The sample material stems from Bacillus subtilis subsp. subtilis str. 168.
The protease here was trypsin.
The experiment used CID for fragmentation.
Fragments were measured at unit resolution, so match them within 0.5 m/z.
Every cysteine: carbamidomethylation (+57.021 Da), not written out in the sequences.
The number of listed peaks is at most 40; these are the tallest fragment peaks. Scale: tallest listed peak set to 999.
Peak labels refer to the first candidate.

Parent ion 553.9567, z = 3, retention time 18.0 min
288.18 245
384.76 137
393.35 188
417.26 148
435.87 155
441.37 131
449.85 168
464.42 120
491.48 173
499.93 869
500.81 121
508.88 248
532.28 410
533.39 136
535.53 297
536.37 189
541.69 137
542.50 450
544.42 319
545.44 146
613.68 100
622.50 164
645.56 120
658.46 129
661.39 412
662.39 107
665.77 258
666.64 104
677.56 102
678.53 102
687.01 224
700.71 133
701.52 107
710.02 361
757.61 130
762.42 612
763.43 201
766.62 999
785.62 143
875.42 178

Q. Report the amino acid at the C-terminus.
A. Arginine (R)

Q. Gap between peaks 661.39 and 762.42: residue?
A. The two peaks differ by 101.03; this matches threonine (T), residue mass 101.05.

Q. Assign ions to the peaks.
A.
288.18  y2
393.35  b7^2
417.26  y3
449.85  b8^2
491.48  b9-H2O^2
532.28  y4
533.39  y4 iso1
622.50  b11^2
645.56  y11^2
661.39  y5
662.39  y5 iso1
687.01  b12^2
710.02  y12^2
762.42  y6
763.43  y6 iso1
766.62  y13^2
875.42  y7

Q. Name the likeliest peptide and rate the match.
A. {"KLEKNGDITEDELR": "99%"}

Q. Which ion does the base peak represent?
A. The peak at m/z 766.62 belongs to y13^2, i.e. the last 13 residues (LEKNGDITEDELR), charge 2+.

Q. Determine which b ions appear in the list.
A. b7, b8, b11 and b12.